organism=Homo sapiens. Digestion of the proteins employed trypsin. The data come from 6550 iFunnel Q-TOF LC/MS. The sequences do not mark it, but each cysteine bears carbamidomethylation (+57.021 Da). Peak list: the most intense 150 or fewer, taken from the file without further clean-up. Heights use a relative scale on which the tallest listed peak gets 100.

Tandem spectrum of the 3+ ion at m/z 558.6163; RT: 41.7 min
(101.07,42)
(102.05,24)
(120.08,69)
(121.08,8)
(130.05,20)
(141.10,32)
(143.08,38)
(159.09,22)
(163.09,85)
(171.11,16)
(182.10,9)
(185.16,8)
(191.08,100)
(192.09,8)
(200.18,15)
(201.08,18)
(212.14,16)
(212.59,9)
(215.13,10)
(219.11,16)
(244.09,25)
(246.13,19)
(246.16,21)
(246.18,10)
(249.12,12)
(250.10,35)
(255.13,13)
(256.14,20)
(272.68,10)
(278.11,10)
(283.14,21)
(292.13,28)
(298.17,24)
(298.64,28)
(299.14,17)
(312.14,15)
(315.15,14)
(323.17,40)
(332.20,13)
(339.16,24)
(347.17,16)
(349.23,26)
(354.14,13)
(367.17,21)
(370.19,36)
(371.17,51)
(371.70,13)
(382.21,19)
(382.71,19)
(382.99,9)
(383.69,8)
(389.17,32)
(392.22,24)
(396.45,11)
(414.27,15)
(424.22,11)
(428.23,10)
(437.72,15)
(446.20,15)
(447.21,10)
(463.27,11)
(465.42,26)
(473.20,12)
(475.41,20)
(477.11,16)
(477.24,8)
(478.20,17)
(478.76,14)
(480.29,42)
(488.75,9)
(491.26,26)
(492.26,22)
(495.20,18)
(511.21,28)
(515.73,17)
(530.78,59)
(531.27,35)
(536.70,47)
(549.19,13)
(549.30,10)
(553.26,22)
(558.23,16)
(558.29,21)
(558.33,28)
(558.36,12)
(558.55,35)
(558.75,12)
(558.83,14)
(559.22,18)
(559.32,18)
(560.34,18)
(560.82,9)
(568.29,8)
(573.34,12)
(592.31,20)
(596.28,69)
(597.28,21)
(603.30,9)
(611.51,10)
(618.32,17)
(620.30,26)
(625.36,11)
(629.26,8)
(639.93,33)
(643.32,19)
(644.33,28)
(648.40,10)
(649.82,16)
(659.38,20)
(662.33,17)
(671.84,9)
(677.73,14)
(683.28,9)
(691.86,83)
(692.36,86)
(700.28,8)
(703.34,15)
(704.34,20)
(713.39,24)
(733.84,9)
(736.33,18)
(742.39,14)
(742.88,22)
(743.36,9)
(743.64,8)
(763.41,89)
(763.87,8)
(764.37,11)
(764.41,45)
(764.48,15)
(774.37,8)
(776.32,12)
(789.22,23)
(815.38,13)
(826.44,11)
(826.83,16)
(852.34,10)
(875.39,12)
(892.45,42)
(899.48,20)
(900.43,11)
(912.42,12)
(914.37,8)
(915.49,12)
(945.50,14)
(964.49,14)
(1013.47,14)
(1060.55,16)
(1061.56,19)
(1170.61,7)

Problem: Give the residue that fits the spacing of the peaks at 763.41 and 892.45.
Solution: The observed gap, 129.04, agrees with the residue mass of glutamate (E), 129.04.

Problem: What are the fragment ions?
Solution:
  101.07 Imm-Q
  102.05 Imm-E
  120.08 Imm-F
  159.09 Imm-W
  163.09 a1+
  191.08 b1+
  192.09 b1+ 13C
  246.18 y2+
  292.13 b2+
  323.17 PPQ internal
  371.17 b3-H2O+
  382.21 y6++
  382.71 y6++ 13C
  389.17 b3+
  437.72 y7-H2O++
  480.29 y4+
  491.26 PPQPA internal
  530.78 y9++
  596.28 b5-H2O+
  620.30 PPQPAE internal
  643.32 y11++
  691.86 y12++
  692.36 y12++ 13C
  742.39 y13++
  742.88 y13++ 13C
  763.41 y6+
  764.37 b7-H2O+
  764.41 y6+ 13C
  892.45 y7+
  1060.55 y9+
  1061.56 y9+ 13C
  1170.61 y10-H2O+

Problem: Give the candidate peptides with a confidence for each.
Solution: [Carbamyl]-FTPPQPAEPWSFVK (0.90)

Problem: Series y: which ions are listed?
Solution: y2, y4, y6, y7, y9, y11, y12 and y13.

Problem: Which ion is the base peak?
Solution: Peak at m/z 191.08, assigned b1+: the first residue (F), charge 1+.